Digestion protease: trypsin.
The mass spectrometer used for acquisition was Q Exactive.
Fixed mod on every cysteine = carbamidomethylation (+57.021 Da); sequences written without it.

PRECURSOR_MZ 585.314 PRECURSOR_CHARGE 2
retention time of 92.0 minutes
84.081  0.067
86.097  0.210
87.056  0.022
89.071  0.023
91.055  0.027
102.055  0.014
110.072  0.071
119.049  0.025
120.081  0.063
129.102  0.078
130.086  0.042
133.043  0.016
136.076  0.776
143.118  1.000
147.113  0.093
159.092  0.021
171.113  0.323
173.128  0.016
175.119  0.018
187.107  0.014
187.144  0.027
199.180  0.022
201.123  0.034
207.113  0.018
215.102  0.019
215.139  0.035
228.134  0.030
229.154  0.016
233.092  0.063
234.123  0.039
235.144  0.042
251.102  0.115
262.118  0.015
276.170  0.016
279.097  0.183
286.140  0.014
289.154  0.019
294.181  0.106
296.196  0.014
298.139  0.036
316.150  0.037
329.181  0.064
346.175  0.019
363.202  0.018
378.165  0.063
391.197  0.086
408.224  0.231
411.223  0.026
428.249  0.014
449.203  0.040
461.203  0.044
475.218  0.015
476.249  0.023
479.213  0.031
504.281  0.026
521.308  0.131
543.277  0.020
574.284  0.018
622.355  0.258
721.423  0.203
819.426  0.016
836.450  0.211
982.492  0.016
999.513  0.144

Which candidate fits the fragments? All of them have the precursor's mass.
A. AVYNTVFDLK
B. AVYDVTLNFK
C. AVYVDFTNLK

B. A count of matched b and y ions gives 4 for A, 10 for B and 5 for C.

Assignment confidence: almost certain
Peaks accounted for:
mz,ion
84.08,imm(K-NH3)
86.10,imm(L/I)
87.06,imm(N)
120.08,imm(F)
129.10,y1-H2O
130.09,y1-NH3
136.08,imm(Y)
143.12,a2
147.11,y1
171.11,b2
173.13,VT-CO internal
187.11,DV-CO internal
187.14,TL-CO internal
201.12,VT internal
215.10,DV internal
215.14,TL internal
228.13,LN internal
234.12,NF-CO internal
251.10,YD-CO internal
262.12,NF internal
276.17,y2-H2O
279.10,YD internal
294.18,y2
298.14,DVT-H2O internal
316.15,DVT internal
329.18,TLN internal
378.17,VYD internal
391.20,y3-NH3
408.22,y3
428.25,VTLN internal
449.20,b4
476.25,TLNF internal
479.21,YDVT internal
504.28,y4-NH3
521.31,y4
622.36,y5
721.42,y6
819.43,y7-NH3
836.45,y7
982.49,y8-NH3
999.51,y8